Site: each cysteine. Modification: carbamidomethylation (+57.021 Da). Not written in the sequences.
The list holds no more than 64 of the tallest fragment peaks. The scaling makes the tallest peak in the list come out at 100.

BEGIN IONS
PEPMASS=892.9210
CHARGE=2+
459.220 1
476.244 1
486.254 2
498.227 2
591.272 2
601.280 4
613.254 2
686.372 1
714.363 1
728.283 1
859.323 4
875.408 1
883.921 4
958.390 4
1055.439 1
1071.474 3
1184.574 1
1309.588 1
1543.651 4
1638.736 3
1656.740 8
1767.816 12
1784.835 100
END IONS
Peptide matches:
1. KLEDDILVMDDQNSK with a sodium ion in place of a proton (+21.982 Da) (unlocalised) [fairly high]
Protein match: Myosin-11 (Myh11, O08638) | Residues: 982-996 | Organism: Mus musculus
What each peak is:
mz,ion
459.220,y4-NH3
476.244,y4
486.254,b4
601.280,b5
613.254,y5
686.372,a6
714.363,b6
728.283,y6
859.323,y7
883.921,p-H2O++
958.390,y8
1071.474,y9
1184.574,y10
1309.588,b11
1543.651,y13
1638.736,b14
1656.740,y14
1784.835,p

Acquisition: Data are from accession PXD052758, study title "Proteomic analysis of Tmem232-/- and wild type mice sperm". The sample comes from Mus musculus. The study asks how loss of the transmembrane protein TMEM232 causes immotile, malformed sperm and male infertility in mice. Sperm from caudal epididymides of three Tmem232 knockout and three wild-type adult mice were compared by TMT-labelled quantitative proteomics. Experimental condition: material: sperm from caudal epididymis; time: 8 weeks old; multiplexed genotypes: Tmem232 knockout and wild type. Proteins were cut into peptides with trypsin. These spectra were measured on timsTOF Pro. Multiply charged fragments may be listed at their singly charged m/z, since the data were charge-deconvoluted.